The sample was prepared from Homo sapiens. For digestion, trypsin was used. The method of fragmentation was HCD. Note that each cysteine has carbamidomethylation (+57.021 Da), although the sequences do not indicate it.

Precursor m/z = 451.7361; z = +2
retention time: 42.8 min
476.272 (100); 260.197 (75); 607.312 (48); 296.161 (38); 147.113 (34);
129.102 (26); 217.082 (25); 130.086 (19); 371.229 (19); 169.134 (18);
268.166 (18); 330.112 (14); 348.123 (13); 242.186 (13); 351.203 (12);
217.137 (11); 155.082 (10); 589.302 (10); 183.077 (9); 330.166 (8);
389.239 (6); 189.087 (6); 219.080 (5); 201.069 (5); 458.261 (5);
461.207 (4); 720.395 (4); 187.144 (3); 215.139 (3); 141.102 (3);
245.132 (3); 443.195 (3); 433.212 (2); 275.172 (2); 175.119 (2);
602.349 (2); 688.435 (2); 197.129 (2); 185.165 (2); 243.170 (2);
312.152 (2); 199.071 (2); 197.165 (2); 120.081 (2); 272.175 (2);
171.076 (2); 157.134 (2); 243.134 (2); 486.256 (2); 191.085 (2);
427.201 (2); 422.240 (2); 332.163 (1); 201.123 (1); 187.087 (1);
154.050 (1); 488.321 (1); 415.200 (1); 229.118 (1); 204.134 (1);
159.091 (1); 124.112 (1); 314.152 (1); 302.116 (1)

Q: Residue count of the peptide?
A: 8 amino acid residues.

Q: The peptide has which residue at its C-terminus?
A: Lysine [K].

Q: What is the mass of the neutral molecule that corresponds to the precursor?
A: M = (m/z − 1.00728) × 2 = 901.458 Da.

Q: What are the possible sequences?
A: (-17.03)-QALMSELK - very high, 99%

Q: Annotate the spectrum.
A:
129.102  y1-H2O
130.086  y1-NH3
147.113  y1
155.082  a2
183.077  b2
189.087  internal SE-CO
191.085  internal MS-CO
199.071  internal SE-H2O
201.069  internal MS-H2O
215.139  internal EL-CO
217.082  internal SE
217.137  internal LM-CO
219.080  internal MS
242.186  y2-H2O
243.134  internal EL
243.170  y2-NH3
245.132  internal LM
260.197  y2
268.166  a3
296.161  b3
314.152  internal LMS-H2O
330.112  internal MSE-H2O
330.166  internal SEL
332.163  internal LMS
348.123  internal MSE
371.229  y3-H2O
389.239  y3
427.201  b4
458.261  y4-H2O
461.207  internal LMSE
476.272  y4
589.302  y5-H2O
607.312  y5
720.395  y6